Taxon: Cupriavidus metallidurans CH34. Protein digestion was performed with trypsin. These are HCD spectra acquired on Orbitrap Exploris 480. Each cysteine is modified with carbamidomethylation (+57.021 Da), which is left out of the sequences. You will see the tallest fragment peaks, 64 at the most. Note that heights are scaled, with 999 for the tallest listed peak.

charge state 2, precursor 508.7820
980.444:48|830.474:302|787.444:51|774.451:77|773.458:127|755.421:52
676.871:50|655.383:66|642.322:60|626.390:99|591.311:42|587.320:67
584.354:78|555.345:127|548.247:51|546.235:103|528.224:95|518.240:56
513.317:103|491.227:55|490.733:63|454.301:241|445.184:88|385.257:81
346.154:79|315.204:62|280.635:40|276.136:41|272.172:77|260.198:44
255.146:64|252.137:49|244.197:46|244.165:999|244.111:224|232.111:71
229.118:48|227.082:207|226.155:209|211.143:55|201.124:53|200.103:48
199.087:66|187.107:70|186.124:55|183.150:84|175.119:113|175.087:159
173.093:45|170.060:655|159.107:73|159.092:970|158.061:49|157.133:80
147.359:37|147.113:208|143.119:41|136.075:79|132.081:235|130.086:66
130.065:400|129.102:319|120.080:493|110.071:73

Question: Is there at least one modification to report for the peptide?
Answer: None to report.

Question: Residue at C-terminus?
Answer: K = lysine.

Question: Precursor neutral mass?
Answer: M = (m/z − 1.00728) × 2 = 1015.549 Da.

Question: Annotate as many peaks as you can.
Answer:
- 120.080: imm(F)
- 129.102: y1-H2O
- 130.086: y1-NH3
- 147.113: y1
- 159.092: imm(W)
- 173.093: AT internal
- 183.150: PL-CO internal
- 211.143: PL internal
- 226.155: y2-H2O
- 244.111: b2
- 244.165: y2
- 276.136: GFA internal
- 454.301: y4
- 555.345: y5
- 626.390: y6
- 773.458: y7
- 830.474: y8

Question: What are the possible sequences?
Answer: WGFATPLPK
P(correct): 99%

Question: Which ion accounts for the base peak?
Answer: Peak m/z 244.165 -> y2: the last 2 residues (PK), charge 1+.

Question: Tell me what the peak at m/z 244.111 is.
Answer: The peak at m/z 244.111 is b2: the first 2 residues (WG), charge 1+.